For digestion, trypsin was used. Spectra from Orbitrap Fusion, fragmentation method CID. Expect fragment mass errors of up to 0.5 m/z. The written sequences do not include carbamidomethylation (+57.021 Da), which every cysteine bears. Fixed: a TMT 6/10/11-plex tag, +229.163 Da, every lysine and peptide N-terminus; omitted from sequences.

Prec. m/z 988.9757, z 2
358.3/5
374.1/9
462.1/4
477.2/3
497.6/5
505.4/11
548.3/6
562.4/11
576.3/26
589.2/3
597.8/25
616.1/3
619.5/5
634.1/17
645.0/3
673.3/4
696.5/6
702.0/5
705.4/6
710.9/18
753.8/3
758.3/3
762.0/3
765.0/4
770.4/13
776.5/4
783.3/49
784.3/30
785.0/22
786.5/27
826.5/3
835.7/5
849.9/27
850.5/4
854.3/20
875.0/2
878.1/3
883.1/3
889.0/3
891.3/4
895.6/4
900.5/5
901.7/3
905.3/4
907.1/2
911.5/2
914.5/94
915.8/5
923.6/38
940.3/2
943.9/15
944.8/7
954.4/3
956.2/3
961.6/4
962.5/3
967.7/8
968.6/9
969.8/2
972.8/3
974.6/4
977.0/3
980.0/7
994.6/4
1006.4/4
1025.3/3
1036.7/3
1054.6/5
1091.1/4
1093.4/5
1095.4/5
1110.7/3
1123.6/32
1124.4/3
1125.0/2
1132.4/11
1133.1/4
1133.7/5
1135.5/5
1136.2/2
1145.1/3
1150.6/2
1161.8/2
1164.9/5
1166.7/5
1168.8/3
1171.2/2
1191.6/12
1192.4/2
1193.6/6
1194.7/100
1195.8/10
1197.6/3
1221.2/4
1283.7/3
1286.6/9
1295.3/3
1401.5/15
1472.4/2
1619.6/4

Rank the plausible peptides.
QFAPIHAEAPEFMEM [almost certain]

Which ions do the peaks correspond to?
  358.3 b1
  505.4 b2
  548.3 a3
  562.4 b8^2+
  576.3 b3
  597.8 b9^2+
  710.9 b11^2+
  783.3 y6
  784.3 y6 iso1
  786.5 b5
  849.9 b13^2+
  854.3 y7
  895.6 a6
  914.5 b14^2+
  923.6 b6
  994.6 b7
  1123.6 b8
  1166.7 a9
  1191.6 y10
  1192.4 y10 iso1
  1194.7 b9
  1195.8 b9 iso1
  1286.6 y11-H2O
  1401.5 y12